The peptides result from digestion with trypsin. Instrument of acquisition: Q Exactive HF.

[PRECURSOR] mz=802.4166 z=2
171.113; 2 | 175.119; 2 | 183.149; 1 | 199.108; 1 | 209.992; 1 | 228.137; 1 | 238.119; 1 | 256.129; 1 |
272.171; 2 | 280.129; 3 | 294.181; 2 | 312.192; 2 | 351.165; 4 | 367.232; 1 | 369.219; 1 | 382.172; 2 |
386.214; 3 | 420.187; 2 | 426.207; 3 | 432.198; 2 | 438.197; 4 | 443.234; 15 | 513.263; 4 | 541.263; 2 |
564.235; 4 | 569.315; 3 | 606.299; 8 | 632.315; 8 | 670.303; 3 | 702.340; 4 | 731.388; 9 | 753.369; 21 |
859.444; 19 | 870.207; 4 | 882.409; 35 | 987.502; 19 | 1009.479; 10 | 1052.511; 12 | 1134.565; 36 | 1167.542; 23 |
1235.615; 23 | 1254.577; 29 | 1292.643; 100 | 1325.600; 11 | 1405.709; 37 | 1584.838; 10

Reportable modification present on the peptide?
Yes, it has carbamidomethylation on C12.

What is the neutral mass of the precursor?
1602.819 Da, i.e. (m/z − 1.00728) × 2.

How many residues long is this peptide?
14 residues.

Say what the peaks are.
175.12 [y1 +R] | 272.17 [y2 +P] | 432.20 [y3 +C(cam)] | 632.32 [y5 +SL] | 731.39 [y6 +V] | 859.44 [y7 +Q] | 987.50 [y8 +Q] | 1134.57 [y9 +F] | 1235.62 [y10 +T] | 1292.64 [y11 +G] | 1405.71 [y12 +L] | 199.11 [b2 +TP] | 312.19 [b3 +L] | 369.22 [b4 +G] | 294.18 [b3-H2O] | 171.11 [a2]

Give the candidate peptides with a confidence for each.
{"TPLGTFQQVSLC(cam)PR": "99%"}